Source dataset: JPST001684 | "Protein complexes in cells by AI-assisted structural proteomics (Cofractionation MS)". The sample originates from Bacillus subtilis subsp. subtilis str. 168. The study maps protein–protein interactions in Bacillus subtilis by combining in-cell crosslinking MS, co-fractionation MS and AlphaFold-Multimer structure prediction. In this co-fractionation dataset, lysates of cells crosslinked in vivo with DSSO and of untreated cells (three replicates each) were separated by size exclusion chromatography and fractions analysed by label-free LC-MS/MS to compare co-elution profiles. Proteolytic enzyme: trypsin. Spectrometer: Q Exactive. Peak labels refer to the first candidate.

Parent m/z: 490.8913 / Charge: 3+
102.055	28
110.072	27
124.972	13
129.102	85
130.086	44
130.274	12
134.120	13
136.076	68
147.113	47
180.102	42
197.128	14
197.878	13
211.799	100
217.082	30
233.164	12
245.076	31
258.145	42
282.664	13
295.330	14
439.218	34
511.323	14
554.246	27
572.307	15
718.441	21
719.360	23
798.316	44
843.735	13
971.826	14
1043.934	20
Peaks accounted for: immonium E at 102.055 | y1-H2O at 129.102 | y1-NH3 at 130.086 | immonium Y at 136.076 | y1 at 147.113 | y2-H2O at 258.145 | y3 at 439.218 | y4 at 554.246 | b5 at 572.307 | y6 at 798.316
Best candidate: NKSELTDEDYEK
Confidence in the match: 90%
Mods: none; Elemental formula: C61H95N15O27; Calculated monoisotopic mass: 1469.6522 Da; Mass error: -0.1 ppm; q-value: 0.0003; Protein match: Chaperone protein HtpG (htpG, P46208); Residues: 242-253; Taxon: Bacillus subtilis; Order taken from the database: N1-L5, D7-E8, Y10-E11